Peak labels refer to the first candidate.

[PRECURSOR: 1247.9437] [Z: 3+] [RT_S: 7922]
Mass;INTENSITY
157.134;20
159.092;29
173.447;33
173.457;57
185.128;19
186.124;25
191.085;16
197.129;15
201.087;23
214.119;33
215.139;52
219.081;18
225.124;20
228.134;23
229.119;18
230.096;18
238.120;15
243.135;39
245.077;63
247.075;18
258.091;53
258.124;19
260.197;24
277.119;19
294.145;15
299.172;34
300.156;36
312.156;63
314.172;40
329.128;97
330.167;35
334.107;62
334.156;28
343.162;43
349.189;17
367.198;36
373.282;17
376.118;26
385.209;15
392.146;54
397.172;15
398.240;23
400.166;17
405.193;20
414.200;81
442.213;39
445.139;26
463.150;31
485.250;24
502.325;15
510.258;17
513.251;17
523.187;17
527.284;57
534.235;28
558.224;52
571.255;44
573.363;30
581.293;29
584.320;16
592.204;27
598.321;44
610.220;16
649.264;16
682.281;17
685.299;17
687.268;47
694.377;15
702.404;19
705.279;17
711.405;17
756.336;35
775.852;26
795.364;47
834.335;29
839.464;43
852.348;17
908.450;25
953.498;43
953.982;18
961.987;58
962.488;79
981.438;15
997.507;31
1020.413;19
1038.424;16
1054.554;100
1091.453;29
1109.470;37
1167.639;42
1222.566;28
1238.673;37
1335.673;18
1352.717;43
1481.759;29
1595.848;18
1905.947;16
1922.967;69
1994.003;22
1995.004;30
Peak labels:
- y_9, 1054.554
- internal APC[+57.0215], 329.128
- internal NVEA, 414.200
- y_17++ isotope, 962.488
- y_17, 1922.967
- b_3-H2O, 312.156
- internal SMD, 334.107
- y_17++, 961.987
- internal DEF, 392.146
- a_2, 215.139
- b_5-H2O, 558.224
- b_6-H2O, 687.268
- internal PC[+57.0215]ALE, 571.255
- y_8, 953.498
- internal NVE, 343.162
- y_12, 1352.717
- y_7, 839.464
- y_10, 1167.639
- internal EAI, 314.172
- b_2, 243.135
- internal IAPC[+57.0215], 442.213
- b_9, 1109.470
- y_11, 1238.673
- internal VEA, 300.156
- b_3, 330.167
- internal ALN, 299.172
- internal SMDE, 463.150
- y_18++, 997.507
- y_5, 573.363
- y_18 isotope, 1995.004
- b_7-H2O, 834.335
- Imm-W, 159.092
- b_9-H2O, 1091.453
- y_13, 1481.759
- internal EFWA, 534.235
- internal MDE, 376.118
- y_2, 260.197
- internal WALN, 485.250
- internal ALNV, 398.240
- y_18, 1994.003
- b_2-H2O, 225.124
- internal FWA, 405.193
- b_8-H2O, 1020.413
- y_6, 702.404
- b_7, 852.348
- y_3, 373.282
- internal PC[+57.0215]ALEN, 685.299
- b_6, 705.279
- internal APC[+57.0215]A, 400.166
- internal MDEF, 523.187
- y_10++, 584.320
- y_17-NH3, 1905.947
- b_8, 1038.424
- y_4, 502.325
- internal EAIA, 385.209
Top candidate: ELSMDEFWALNVEAIAPC[+57.0215]ALENAITNHEAELIK (weak) / EISMDEFWALNVEAIAPC[+57.0215]ALENAITNHEAELIK (weak)
Measured neutral mass: 3740.809 Da

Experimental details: The sample was sourced from Fusobacterium nucleatum subsp. nucleatum ATCC 23726. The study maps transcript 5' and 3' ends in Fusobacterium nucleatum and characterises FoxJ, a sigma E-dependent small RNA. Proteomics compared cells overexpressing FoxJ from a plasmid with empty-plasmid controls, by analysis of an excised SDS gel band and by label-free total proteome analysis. Experimental condition: strain: ATCC 23726; material: cells; genome: NZ_CP028109.1. Digestion: trypsin. The peptide ions were fragmented by HCD; the mass spectrometer was Orbitrap Fusion.